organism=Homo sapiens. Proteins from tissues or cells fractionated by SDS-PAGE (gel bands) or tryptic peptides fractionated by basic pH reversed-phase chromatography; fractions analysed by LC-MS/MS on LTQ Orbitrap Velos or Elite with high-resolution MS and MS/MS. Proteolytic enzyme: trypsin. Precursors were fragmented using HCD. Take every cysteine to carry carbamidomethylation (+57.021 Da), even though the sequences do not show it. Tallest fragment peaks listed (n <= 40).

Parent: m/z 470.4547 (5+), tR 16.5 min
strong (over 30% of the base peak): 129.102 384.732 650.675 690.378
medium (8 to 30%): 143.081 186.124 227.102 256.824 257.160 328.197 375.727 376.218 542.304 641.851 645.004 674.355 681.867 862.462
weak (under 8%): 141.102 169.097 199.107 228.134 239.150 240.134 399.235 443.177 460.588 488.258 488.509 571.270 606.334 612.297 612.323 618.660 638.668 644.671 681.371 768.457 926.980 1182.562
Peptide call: AAGKAPESEKPAQSLDPSRRPR
Match probability: 90%
PTMs: none
Elemental formula: C98H166N34O33
Calculated monoisotopic mass: 2347.2357 Da
Error: +0.6 ppm
Backbone bonds with an ion: 10 of 21
Organism: Homo sapiens
Assignments: y(6)^2 384.732, y(12)^2 690.378, y(17)^3 650.675, int GK 186.124, y(6)-17^2 376.218, b(4) 328.197, int AGK 257.160, y(18)^3 674.355, y(9)^2 542.304, y(15)^2 862.462, y(12)-17^2 681.867, b(2) 143.081, y(11)^2 641.851, y(6)^3 256.824, y(6)-18^2 375.727, int PE 227.102, y(16)^2 926.980, int PE-28 199.107, y(6) 768.457, b(6)-17^2 240.134, y(12)-18^2 681.371, y(10)^2 606.334, int PAQSLD 612.297, y(12)^3 460.588, int PESEK 571.270, int PESE 443.177, int AP 169.097, int AP-28 141.102, b(5) 399.235